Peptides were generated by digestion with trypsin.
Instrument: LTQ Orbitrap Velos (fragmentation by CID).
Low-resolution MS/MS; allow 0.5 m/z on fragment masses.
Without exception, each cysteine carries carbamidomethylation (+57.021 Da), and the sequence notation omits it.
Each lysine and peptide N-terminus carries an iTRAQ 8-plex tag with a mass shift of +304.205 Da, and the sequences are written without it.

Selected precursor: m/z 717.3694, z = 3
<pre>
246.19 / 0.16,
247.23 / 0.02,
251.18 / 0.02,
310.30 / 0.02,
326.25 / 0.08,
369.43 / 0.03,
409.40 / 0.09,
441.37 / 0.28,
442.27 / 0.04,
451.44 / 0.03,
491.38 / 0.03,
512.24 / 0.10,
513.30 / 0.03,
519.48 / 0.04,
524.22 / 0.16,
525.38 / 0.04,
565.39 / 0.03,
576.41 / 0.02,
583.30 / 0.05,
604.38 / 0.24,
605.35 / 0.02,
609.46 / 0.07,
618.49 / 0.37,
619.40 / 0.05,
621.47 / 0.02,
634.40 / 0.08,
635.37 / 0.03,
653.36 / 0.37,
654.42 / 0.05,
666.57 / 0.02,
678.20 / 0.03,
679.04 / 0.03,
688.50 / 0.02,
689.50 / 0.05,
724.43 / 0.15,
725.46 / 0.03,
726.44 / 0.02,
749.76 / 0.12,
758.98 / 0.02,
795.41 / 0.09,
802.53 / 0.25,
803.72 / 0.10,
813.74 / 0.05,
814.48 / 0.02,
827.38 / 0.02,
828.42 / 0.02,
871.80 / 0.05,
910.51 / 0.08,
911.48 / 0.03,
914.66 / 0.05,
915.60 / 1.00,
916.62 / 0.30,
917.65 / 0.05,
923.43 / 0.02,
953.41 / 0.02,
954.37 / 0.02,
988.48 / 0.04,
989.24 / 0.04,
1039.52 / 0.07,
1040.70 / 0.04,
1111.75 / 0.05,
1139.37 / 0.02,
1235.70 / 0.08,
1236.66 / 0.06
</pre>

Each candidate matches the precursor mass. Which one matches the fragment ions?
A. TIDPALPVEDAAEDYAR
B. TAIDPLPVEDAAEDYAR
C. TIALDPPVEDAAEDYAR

A
b and y ions matched in the spectrum: 16 for A, 13 for B and 14 for C.

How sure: 99%
Assignments:
y2: 246.19
y3: 409.40
y4: 524.22
y5: 653.36
y6: 724.43
y7: 795.41
y8: 910.51
y9: 1039.52
y11: 1235.70
y11^2+: 618.49
y14^2+: 758.98
b2: 519.48
b3: 634.40
b5: 802.53
b6: 915.60
b8: 1111.75
b12^2+: 749.76
a2: 491.38
y4 isotope: 525.38
y5 isotope: 654.42
y6 isotope: 725.46
b5 isotope: 803.72
y8 isotope: 911.48
b6 isotope: 916.62
y9 isotope: 1040.70
y11 isotope: 1236.66